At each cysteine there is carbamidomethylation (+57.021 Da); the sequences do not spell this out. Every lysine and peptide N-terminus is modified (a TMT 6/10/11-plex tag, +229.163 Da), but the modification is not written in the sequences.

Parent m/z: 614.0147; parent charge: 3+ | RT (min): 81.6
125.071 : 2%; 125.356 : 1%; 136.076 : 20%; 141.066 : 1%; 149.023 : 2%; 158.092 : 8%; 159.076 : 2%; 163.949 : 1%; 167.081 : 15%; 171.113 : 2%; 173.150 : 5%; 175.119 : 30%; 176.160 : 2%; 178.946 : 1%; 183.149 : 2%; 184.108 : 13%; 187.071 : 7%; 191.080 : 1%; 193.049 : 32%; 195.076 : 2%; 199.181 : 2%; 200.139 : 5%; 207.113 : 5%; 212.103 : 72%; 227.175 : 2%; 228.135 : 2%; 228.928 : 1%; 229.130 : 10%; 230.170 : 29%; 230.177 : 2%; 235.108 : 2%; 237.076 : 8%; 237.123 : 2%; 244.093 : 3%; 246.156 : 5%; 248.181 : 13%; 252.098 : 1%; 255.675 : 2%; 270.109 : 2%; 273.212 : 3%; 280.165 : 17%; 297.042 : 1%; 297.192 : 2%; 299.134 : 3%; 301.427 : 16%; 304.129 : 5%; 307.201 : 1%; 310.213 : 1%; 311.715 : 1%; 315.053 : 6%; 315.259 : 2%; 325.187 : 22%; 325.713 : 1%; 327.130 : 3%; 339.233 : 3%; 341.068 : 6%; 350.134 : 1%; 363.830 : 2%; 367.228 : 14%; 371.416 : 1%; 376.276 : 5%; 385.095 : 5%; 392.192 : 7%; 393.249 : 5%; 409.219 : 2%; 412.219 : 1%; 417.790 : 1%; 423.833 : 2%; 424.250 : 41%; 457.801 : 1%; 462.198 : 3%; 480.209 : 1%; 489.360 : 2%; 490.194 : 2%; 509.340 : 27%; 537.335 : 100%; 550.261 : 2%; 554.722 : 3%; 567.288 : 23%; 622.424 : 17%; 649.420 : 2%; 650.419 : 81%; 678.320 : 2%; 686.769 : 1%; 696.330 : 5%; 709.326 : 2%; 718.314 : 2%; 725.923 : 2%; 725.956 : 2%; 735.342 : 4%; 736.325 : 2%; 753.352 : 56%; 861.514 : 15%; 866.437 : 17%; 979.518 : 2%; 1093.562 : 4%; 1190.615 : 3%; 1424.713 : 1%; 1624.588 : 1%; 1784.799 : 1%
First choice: HGLIPNLLGEGTYAR - 99%
PTMs: only the fixed ones
Error: +0.9 ppm
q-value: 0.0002
Organism: Mus musculus
Measured neutral mass: 1839.022 Da
Residues the ladder does not order: G11-T12
Matched peaks:
136.08 → immonium Y
141.07 → internal GT-H2O
158.09 → y1-NH3
159.08 → internal GT
171.11 → internal GL
175.12 → y1
184.11 → internal PN-CO
187.07 → internal GE
199.18 → internal LI-CO
200.14 → internal NL-CO
207.11 → internal YA-CO
212.10 → internal PN
227.18 → internal LI
228.14 → internal NL
229.13 → y2-NH3
230.17 → whole tag
235.11 → internal YA
244.09 → internal GEG
246.16 → y2
325.19 → internal IPN
325.71 → b4++
339.23 → a1
367.23 → b1
392.19 → y3-NH3
409.22 → y3
424.25 → b2
509.34 → a3
537.34 → b3
550.26 → y5-NH3
567.29 → y5
622.42 → a4
650.42 → b4
678.32 → y6-H2O
696.33 → y6
735.34 → y7-H2O
736.33 → y7-NH3
753.35 → y7
861.51 → b6
866.44 → y8
979.52 → y9
1093.56 → y10
1190.62 → y11

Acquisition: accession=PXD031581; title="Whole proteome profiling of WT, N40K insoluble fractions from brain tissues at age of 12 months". This one is from Mus musculus. Sample conditions: run type: fraction series; material: hippocampus; time: 12 months of age; extract: RIPA-insoluble fraction (8 M urea, 2% SDS); tmt mix: wild type and N40K transgenic; fraction: 28. Digestion protease: trypsin. Peptides were fragmented with HCD and the spectra were recorded on Q Exactive HF.